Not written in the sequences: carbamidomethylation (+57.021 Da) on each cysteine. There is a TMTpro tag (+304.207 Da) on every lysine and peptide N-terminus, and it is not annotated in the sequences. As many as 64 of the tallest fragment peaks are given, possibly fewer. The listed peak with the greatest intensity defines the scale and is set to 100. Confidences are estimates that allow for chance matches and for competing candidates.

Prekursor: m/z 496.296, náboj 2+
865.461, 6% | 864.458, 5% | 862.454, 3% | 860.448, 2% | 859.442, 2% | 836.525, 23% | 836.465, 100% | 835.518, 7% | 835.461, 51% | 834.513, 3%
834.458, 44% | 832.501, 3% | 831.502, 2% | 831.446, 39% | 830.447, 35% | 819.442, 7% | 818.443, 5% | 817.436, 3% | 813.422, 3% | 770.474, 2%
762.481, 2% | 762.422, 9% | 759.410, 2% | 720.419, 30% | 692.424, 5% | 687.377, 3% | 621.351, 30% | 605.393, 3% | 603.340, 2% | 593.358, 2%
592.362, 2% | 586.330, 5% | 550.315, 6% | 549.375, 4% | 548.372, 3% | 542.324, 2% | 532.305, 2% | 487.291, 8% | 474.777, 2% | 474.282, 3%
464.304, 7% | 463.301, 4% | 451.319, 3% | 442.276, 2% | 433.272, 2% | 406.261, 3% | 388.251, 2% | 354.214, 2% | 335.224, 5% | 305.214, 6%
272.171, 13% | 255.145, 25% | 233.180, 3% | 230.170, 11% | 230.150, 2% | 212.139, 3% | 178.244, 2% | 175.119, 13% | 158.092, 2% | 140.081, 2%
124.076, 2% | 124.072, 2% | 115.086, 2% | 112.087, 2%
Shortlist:
  TGSAVPR - probable, 95%
PTMs: only the fixed ones | Intensity explained: 27% | Backbone bonds with an ion: 5 of 6 | Protein: Thimet oligopeptidase (THOP1, P52888) | Protein positions: 527-533 | Taxon: Homo sapiens | Measured neutral mass: 990.577 Da
Assigned peaks: 175.12 y1 | 272.17 y2 | 442.28 y4 | 586.33 y6 | 406.26 b1 | 550.32 b3 | 621.35 b4 | 720.42 b5 | 158.09 y1-NH3 | 255.15 y2-NH3 | 354.21 y3-NH3 | 532.31 b3-H2O | 603.34 b4-H2O | 593.36 a4 | 692.42 a5 | 487.29 p-H2O^2+ | 112.09 immonium R-NH3 | 305.21 intact tag

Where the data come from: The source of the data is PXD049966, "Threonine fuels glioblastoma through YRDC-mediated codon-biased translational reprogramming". Organism: Homo sapiens. Sample details: strain: GSC456; material: glioblastoma stem cells; health: glioblastoma; fraction: 04. Protease used: trypsin. Which instrument and fragmentation? Orbitrap Fusion Lumos and HCD.